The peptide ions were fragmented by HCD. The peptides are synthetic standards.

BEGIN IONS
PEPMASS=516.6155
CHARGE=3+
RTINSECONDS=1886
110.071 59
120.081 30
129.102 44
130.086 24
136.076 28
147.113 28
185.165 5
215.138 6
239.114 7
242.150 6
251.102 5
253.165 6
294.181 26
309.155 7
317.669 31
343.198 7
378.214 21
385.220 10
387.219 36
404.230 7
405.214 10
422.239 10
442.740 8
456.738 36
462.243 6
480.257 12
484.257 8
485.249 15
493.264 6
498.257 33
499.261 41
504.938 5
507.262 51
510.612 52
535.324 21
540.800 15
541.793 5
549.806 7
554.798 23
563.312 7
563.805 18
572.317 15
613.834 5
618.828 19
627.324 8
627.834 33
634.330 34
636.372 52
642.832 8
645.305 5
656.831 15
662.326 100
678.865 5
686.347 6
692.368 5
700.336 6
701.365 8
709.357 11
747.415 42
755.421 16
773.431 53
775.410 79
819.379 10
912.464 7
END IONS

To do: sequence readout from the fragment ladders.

Precursor (3+) at m/z 516.6155: neutral mass 1546.825 Da.

Start at 19.018 (water plus a proton) and follow the y series from the C-terminus:
y1 147.113: +128.095 = K
y2 294.181: +147.068 = F
y3 422.239: +128.058 = Q
y4 535.324: +113.085 = L/I
y5 636.372: +101.048 = T
y6 773.431: +137.059 = H
Final y -> MH+: 774.40 = an open gap

b ladder from the N-terminus, baseline proton = 1.007:
b(n) 385.220: +384.213 = an open gap
b(n) 499.261: +114.041 = N
b(n) 662.326: +163.065 = Y
b(n) 775.410: +113.084 = L/I
b(n) 912.464: +137.054 = H

Partial sequence: [384.213]NYLHTLQFK. Any L could be I.

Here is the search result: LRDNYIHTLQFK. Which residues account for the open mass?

LRD weighs 384.212, for the gap of 384.213.
Whole peptide: calculated 1546.826 Da, measured 1546.825.

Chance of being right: 0.99
Fragment ions: 147.113 y1, 294.181 y2, 422.239 y3, 535.324 y4, 636.372 y5, 773.431 y6, 387.219 y6++, 385.220 b3, 499.261 b4, 662.326 b5, 775.410 b6, 912.464 b7, 456.738 b7++, 507.262 b8++, 563.805 b9++, 627.834 b10++, 701.365 b11++, 129.102 y1-H2O, 130.086 y1-NH3, 404.230 y3-H2O, 405.214 y3-NH3, 755.421 y6-H2O, 378.214 y6-H2O++, 253.165 b2-NH3, 645.305 b5-NH3, 498.257 b8-H2O++, 554.798 b9-H2O++, 618.828 b10-H2O++, 692.368 b11-H2O++, 634.330 a5, 747.415 a6, 510.612 precursor-H2O+++, 215.138 int. TL, 239.114 int. HT, 242.150 int. LQ, 343.198 int. TLQ, 480.257 int. HTLQ, 110.071 H immonium, 120.081 F immonium, 136.076 Y immonium